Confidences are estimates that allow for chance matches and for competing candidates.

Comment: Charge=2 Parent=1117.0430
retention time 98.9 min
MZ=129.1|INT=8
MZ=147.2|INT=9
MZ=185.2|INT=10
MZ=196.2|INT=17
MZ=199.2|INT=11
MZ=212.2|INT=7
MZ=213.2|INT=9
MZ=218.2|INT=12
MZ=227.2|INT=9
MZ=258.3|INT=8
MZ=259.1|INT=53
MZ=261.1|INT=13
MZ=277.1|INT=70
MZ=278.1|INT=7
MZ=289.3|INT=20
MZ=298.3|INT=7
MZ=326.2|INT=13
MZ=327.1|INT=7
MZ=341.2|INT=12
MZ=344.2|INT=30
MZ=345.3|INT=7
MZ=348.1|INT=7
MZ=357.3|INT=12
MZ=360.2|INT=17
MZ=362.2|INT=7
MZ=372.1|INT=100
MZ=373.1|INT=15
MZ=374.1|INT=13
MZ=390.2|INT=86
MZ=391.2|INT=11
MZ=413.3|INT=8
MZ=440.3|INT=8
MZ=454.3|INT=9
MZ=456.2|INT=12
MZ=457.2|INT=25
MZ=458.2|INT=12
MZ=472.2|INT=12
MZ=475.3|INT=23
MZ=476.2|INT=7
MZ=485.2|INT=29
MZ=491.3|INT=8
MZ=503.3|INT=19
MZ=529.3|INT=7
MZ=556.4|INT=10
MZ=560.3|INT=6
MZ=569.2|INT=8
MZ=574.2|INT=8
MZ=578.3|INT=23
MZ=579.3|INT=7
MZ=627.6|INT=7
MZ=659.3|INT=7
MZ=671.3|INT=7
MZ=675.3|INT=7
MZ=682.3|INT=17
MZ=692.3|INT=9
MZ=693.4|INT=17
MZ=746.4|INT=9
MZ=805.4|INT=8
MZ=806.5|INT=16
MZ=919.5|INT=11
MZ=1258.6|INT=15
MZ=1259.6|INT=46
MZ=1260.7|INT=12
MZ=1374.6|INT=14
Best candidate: EM(+15.99)LIADGIDPNELLN(+0.98)SMAAAK
Assignment confidence: near certain, 98%
Other candidates: nothing close
PTMs: oxidation on M2 and deamidation on N15 | Elemental formula: C94H157N23O35S2 | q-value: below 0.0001 | Neutral mass: 2232.071 Da
Fragment assignments: y1-H2O 129.1; y1 147.2; y2 218.2; b2-H2O 259.1; b2 277.1; y3 289.3; y4 360.2; a3 362.2; b3-H2O 372.1; b3-H2O M+1 373.1; b3 390.2; b3 M+1 391.2; a4 475.3; b4-H2O 485.2; y5 491.3; b4 503.3; b5-H2O 556.4; y6-H2O 560.3; b5 574.2; y6 578.3; y6 M+1 579.3; b6-H2O 671.3; y7-H2O 675.3; y7 693.4; b7 746.4; y8 806.5; y9 919.5; y12 1259.6; y12 M+1 1260.7; y13 1374.6

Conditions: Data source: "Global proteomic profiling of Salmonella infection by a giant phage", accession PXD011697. Organism: Salmonella phage SPN3US. Recorded for this sample: material: cells; medium: M9CA medium with glucose. Protease used: trypsin. The instrument was Orbitrap Fusion Lumos. Fragment m/z values are accurate only to about 0.5.